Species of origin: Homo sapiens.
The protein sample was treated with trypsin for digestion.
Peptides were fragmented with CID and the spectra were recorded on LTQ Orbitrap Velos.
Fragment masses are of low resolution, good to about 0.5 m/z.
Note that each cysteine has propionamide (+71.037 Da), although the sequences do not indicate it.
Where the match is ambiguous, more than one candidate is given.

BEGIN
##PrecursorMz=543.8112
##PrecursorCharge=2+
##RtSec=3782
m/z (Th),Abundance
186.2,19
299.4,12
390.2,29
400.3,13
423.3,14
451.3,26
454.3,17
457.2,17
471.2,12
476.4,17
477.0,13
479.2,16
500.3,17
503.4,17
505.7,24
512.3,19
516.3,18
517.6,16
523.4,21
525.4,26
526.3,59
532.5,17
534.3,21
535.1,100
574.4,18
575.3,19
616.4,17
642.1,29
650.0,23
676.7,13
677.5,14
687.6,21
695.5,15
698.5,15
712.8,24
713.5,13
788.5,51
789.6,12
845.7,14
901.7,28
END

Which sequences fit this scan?
GQITAILDQK - 99%

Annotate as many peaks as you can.
- y3, 390.2
- y4, 503.4
- y5, 616.4
- y6, 687.6
- y7, 788.5
- y8, 901.7
- b2, 186.2
- b3, 299.4
- b4, 400.3
- b5, 471.2
- b5-NH3, 454.3
- parent-H2O²⁺, 535.1
- y7 isotope, 789.6

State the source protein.
Protein RUFY3 (RUFY3, Q7L099), residues 255 to 264.

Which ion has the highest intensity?
Assignment for m/z 535.1: parent-H2O²⁺, i.e. the whole peptide after loss of water.

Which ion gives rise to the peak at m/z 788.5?
The peak at m/z 788.5 is assigned to y7, which represents the last 7 residues (TAILDQK), charge 1+.

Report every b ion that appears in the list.
b2, b3, b4 and b5.